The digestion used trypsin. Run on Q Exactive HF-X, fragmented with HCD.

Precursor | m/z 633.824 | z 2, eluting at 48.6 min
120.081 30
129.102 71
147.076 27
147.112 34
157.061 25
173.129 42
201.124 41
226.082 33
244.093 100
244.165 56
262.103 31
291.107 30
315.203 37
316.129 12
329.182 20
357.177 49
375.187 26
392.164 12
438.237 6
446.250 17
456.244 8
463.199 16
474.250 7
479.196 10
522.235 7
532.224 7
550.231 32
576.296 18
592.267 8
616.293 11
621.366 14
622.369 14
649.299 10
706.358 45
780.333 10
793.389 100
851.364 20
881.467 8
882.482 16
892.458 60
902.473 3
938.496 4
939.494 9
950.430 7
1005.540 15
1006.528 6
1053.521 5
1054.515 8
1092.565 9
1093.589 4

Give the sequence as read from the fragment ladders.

The precursor at m/z 633.824, charge 2+, has a neutral mass of 1265.633 Da.

y ladder as read from the C-terminus, with water plus a proton (19.018) as the base:
y1 147.112: +128.094 = K
y2 244.165: +97.053 = P
y3 315.203: +71.038 = A
y? 706.358: +391.155 = an unread stretch
y? 793.389: +87.031 = S
y? 892.458: +99.069 = V
y? 1005.540: +113.082 = L/I
y? 1092.565: +87.025 = S
From the last y ion to the whole peptide (MH+): 174.08 = tentatively S + S

In the b series, reading runs from the N-terminus and begins at a proton (1.007):
b? 262.103: +261.096 = maybe F + N, or M(+15.99) + N; order not shown
b? 375.187: +113.084 = L/I
b? 474.250: +99.063 = V

What the steps support is <174.08>SLVS<391.155>APK; they leave the rest open. Read L as L or I.

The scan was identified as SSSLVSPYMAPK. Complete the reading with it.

174.08 = SS (calculated 174.064)
391.155 = PYM (calculated 391.157)
Peptide mass: 1265.633 Da (calculated).

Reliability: 99%
Annotated peaks:
m/z 129.102: y1-H2O
m/z 147.076: a2
m/z 147.112: y1
m/z 157.061: b2-H2O
m/z 173.129: internal-SL-CO
m/z 201.124: internal-SL
m/z 244.093: b3-H2O
m/z 244.165: y2
m/z 262.103: b3
m/z 315.203: y3
m/z 357.177: b4-H2O
m/z 375.187: b4
m/z 392.164: internal-PYM
m/z 456.244: b5-H2O
m/z 463.199: internal-PYMA
m/z 474.250: b5
m/z 479.196: internal-SPYM
m/z 706.358: y6
m/z 793.389: y7
m/z 892.458: y8
m/z 1005.540: y9
m/z 1092.565: y10